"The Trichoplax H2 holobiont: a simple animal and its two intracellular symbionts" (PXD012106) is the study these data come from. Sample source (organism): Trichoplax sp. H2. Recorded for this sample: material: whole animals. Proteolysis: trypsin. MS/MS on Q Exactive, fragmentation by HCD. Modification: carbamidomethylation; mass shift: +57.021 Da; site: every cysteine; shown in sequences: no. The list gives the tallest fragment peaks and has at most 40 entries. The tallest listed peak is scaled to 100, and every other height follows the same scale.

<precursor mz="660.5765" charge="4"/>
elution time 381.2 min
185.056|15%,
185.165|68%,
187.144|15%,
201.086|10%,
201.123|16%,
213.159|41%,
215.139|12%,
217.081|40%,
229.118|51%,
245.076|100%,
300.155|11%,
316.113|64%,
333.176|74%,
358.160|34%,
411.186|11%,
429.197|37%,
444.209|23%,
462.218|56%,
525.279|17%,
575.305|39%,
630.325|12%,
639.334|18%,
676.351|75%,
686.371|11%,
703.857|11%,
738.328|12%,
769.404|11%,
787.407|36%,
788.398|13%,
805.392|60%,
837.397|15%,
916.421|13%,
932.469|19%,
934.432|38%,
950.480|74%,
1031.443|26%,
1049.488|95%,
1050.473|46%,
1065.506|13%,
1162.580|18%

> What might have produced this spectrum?
  VLTKEDTYVIDEAIDEETLEGEK [0.99]

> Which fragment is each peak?
a2 at 185.165, internal LT-CO at 187.144, internal EA at 201.086, internal ID-CO at 201.123, b2 at 213.159, internal LT at 215.139, internal DT at 217.081, internal ID at 229.118, internal ED at 245.076, internal AID at 300.155, internal DEA at 316.113, y3 at 333.176, internal IDE at 358.160, internal IDEA at 429.197, y4-H2O at 444.209, y4 at 462.218, b9(2+) at 525.279, y5 at 575.305, b11-H2O(2+) at 630.325, b11(2+) at 639.334, y6 at 676.351, b6 at 686.371, b12(2+) at 703.857, b7-H2O at 769.404, y7 at 805.392, y8-H2O at 916.421, b8-H2O at 932.469, y8 at 934.432, b8 at 950.480, y9-H2O at 1031.443

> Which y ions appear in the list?
y3, y4, y5, y6, y7 and y8.